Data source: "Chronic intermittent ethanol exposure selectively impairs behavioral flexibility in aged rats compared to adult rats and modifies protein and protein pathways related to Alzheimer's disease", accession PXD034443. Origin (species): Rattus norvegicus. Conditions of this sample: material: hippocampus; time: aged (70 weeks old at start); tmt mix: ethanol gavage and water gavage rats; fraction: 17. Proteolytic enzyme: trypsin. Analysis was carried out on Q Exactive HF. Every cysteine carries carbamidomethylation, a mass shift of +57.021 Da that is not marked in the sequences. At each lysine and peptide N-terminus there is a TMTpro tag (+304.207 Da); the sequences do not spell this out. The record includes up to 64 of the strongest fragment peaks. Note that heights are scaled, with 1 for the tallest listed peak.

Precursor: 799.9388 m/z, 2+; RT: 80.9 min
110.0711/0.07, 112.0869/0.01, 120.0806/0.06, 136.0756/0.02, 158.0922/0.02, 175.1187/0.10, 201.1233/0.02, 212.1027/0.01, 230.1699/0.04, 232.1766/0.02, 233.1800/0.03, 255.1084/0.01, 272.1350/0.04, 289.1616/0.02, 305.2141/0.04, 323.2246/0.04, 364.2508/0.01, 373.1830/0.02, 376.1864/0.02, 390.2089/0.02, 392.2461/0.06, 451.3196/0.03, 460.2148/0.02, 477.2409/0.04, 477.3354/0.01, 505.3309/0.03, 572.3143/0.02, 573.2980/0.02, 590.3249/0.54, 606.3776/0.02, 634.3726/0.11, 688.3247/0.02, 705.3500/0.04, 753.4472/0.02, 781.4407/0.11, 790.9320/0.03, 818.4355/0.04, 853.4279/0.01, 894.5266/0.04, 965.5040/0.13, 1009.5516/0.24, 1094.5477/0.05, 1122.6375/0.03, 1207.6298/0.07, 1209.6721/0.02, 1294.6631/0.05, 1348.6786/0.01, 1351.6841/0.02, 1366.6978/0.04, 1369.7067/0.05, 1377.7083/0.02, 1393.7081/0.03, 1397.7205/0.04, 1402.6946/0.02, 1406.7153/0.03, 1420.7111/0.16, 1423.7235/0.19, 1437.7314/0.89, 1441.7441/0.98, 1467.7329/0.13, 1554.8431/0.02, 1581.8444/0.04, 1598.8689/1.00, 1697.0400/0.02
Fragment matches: 112.0869 is R-17 immonium | 120.0806 is F immonium | 158.0922 is y1-17 | 175.1187 is y1 | 272.1350 is y2-17 | 289.1616 is y2 | 305.2141 is intact tag | 364.2508 is a1 | 373.1830 is y3-17 | 376.1864 is int. FLD | 390.2089 is y3 | 392.2461 is b1 | 460.2148 is y4-17 | 477.2409 is y4 | 477.3354 is a2 | 505.3309 is b2 | 572.3143 is y5-18 | 573.2980 is y5-17 | 590.3249 is y5 | 606.3776 is a3 | 634.3726 is b3 | 688.3247 is y6-17 | 705.3500 is y6 | 753.4472 is a4 | 781.4407 is b4 | 790.9320 is precursor-18^2+ | 818.4355 is y7 | 894.5266 is b5 | 965.5040 is y8 | 1009.5516 is b6 | 1094.5477 is y9 | 1122.6375 is b7 | 1207.6298 is y10 | 1209.6721 is b8 | 1598.8689 is precursor
Candidate: SLEFLDLSTNR [99%]
Mods: only the fixed ones; Formula: C64[13C]7H116N16[15N]2O23; Share of listed intensity explained: 50%; Cleavages seen: 10 of 10; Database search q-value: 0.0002; Protein: Leucine-rich repeat transmembrane neuronal protein 2 (Lrrtm2, D4A7P2); Residues: 182-192; Organism: Rattus norvegicus; Neutral mass: 1597.863 Da; Residues whose order the peaks leave open: none